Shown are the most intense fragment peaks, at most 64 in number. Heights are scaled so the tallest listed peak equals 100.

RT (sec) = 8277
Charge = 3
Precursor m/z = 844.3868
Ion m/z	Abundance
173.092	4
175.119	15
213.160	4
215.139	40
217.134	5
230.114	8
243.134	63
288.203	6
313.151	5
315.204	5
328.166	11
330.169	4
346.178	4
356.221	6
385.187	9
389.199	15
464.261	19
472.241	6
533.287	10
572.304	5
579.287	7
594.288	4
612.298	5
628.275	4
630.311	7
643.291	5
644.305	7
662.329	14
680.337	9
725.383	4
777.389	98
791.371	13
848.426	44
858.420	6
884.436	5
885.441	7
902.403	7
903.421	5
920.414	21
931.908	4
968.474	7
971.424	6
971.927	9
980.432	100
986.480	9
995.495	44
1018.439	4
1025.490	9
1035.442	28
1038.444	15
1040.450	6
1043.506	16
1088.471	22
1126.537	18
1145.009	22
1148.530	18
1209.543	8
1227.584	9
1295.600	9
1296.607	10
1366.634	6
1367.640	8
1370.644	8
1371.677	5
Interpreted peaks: no ion series assigned
Putative peptide: no confident match
Observed mass: 2530.139 Da

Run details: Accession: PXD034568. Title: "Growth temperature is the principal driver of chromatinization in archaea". Experimental condition: organism: Methanomassiliicoccus luminyensis; strain: DSM 25720; material: cells; extract: whole cell extract; time: 10 days growth. Enzymatic digestion was performed using trypsin. Instrument: Q Exactive; fragmentation: HCD.